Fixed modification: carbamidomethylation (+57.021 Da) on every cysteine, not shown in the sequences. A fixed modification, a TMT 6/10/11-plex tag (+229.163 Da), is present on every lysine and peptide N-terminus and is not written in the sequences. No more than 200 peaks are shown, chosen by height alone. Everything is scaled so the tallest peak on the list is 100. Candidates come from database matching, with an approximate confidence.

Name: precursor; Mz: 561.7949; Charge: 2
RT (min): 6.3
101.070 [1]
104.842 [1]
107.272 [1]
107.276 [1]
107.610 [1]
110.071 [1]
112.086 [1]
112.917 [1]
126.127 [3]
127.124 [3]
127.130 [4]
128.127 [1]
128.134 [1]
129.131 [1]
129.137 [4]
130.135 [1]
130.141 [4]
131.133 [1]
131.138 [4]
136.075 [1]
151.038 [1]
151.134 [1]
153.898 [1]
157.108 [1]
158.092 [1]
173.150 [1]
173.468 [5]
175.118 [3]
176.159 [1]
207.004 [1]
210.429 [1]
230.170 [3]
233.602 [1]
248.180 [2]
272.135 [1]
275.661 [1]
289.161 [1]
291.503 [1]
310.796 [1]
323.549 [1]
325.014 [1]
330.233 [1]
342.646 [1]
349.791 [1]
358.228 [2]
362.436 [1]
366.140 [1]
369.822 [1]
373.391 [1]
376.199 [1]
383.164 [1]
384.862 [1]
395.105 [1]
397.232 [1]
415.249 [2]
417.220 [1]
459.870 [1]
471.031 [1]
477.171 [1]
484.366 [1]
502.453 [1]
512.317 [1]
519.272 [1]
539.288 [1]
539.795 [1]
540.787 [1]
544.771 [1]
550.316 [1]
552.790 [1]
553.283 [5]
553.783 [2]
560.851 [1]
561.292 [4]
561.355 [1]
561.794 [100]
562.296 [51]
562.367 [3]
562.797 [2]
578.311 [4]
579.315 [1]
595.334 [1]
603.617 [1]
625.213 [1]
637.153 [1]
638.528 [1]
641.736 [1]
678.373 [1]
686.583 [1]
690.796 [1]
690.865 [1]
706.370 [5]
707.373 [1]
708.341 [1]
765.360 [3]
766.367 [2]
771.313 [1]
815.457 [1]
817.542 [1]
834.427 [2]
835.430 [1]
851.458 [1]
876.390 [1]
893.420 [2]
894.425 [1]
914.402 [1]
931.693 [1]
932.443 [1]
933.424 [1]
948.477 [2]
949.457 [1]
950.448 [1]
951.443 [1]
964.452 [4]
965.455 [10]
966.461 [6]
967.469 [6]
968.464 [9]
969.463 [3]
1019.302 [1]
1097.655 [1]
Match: QGYQQNR
How sure: 0.99
Theoretical neutral mass: 1121.5781 Da
Error: -2.5 ppm
Matched intensity: 74%
Bonds covered: 6 of 6
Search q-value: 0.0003
Observed mass: 1121.575 Da
Marked peaks: {"101.070": "imm Q", "112.086": "imm R-NH3", "126.127": "reporter", "127.124": "reporter", "127.130": "reporter", "128.127": "reporter", "128.134": "reporter", "129.131": "reporter", "129.137": "reporter", "130.135": "reporter", "130.141": "reporter", "131.133": "reporter", "131.138": "reporter", "136.075": "imm Y", "157.108": "y(1)-H2O", "158.092": "y(1)-NH3", "175.118": "y(1)", "230.170": "cleaved tag", "272.135": "y(2)-NH3", "289.161": "y(2)", "330.233": "a(1)", "358.228": "b(1)", "415.249": "b(2)", "417.220": "y(3)", "550.316": "a(3)", "552.790": "parent-H2O++", "553.283": "parent-NH3++", "553.783": "parent-NH3++ isotope", "561.794": "parent++", "562.296": "parent++ isotope", "562.797": "parent++ 2nd isotope", "578.311": "b(3)", "579.315": "b(3) isotope", "678.373": "a(4)", "706.370": "b(4)", "707.373": "b(4) isotope", "708.341": "y(5)", "765.360": "y(6)", "766.367": "y(6) isotope", "834.427": "b(5)", "835.430": "b(5) isotope", "948.477": "b(6)"}

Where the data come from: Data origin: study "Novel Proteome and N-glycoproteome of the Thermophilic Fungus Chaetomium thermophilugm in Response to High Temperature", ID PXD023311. The sample was sourced from Thermochaetoides thermophila. Experimental condition: strain: CGMCC 3.17990; material: mycelium; medium: CCM medium; time: 3 days growth; temperature: 30, 50 and 55 °C mixed in one TMT set; fraction: 1. Protease for the digest: trypsin. Acquired on Q Exactive Plus with HCD.